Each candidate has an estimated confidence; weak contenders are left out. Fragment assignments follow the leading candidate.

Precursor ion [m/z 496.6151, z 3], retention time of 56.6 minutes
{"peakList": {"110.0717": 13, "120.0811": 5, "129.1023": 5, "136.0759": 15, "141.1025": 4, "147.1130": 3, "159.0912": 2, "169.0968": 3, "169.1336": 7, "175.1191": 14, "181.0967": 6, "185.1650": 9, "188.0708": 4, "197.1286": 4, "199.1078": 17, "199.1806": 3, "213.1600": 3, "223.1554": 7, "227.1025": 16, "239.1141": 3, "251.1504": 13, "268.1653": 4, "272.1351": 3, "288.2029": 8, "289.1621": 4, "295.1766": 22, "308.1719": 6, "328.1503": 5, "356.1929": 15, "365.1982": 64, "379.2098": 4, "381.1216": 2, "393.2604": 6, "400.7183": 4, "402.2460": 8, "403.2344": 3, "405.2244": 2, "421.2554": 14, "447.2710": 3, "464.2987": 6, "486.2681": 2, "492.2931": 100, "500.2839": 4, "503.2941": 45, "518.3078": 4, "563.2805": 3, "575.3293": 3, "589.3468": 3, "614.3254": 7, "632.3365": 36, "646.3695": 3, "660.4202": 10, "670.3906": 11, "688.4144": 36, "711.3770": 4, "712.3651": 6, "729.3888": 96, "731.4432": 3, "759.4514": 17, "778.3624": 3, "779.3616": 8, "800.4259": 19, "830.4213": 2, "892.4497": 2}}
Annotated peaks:
ion	m/z
b5+	492.2931
y6+	729.3888
y6++	365.1982
y4+	503.2941
y5+	632.3365
b7+	688.4144
b6++	295.1766
y7+	800.4259
b8+	759.4514
internal-PE-CO	199.1078
internal-PE	227.1025
y6-H2O++	356.1929
y1+	175.1191
b4+	421.2554
b2+	251.1504
Imm-H	110.0717
a7+	660.4202
y3+	402.2460
y5-H2O+	614.3254
a2+	223.1554
internal-PV-CO	169.1336
a5+	464.2987
b3+	308.1719
a4+	393.2604
y6-NH3+	712.3651
internal-PET	328.1503
internal-PV	197.1286
y6-H2O+	711.3770
internal-APV	268.1653
y2+	289.1621
y7++	400.7183
internal-AP-CO	141.1025
b6+	589.3468
y2-NH3+	272.1351
internal-AP	169.0968
y4-NH3+	486.2681
Candidate: HLGIAPVAPETLNR
Confidence: secure, 99%
PTMs: none | Elemental formula: C66H110N20O19 | Explained intensity: 84% | Cleavages seen: 12 of 13

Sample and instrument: Sample origin: Methylocystis hydrogenophila. Protein digestion was performed with trypsin. Acquisition instrument: Q Exactive.